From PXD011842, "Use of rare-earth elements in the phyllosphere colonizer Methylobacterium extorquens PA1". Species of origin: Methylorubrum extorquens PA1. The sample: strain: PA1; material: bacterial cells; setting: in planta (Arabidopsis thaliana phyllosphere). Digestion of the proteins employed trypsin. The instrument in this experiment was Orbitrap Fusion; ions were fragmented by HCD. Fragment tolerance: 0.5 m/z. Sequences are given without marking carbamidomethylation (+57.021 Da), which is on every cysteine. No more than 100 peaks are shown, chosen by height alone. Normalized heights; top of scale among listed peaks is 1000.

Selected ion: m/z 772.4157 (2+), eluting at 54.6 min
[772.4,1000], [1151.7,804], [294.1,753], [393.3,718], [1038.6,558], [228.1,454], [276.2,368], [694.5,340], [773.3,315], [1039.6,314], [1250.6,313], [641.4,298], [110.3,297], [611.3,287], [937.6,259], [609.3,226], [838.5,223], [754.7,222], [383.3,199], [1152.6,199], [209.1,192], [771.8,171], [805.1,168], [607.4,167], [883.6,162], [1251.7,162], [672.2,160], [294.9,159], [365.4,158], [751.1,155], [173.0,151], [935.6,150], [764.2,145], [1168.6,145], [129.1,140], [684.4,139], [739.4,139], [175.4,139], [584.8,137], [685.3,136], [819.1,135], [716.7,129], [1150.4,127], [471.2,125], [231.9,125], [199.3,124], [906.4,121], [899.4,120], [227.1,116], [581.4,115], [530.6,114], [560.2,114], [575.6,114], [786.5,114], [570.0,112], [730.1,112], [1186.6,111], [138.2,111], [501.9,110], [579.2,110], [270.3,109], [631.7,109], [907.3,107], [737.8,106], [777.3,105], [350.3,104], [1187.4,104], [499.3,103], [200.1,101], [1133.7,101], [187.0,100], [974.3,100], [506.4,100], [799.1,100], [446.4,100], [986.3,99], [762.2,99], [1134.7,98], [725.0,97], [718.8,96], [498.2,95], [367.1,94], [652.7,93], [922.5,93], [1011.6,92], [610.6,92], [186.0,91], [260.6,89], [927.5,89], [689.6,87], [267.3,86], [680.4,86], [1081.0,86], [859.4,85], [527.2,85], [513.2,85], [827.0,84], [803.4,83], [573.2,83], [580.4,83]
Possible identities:
1) GVHVITVNDYLASR: 99%
Mods: none
Chemical formula: C68H110N20O21
Precursor mass error: +0.9 ppm
Cleavages seen: 9 of 13
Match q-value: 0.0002
Source protein: Protein translocase subunit SecA (secA, B7KUB4)
Species: Methylorubrum extorquens
Residues whose order the peaks leave open: G1-V2, N8-D9, L11-S13
Explained peaks: y1 (175.4), y4 (446.4), y5 (609.3), y7 (838.5), y8 (937.6), y9 (1038.6), y10 (1151.7), y11 (1250.6), y12 2+ (694.5), b3 (294.1), b4 (393.3), b5 (506.4), b6 (607.4), b9 (935.6), b3-H2O (276.2), a2 (129.1), a4 (365.4), imm(H) (110.3), y9 isotope (1039.6), y10 isotope (1152.6), y11 isotope (1251.7)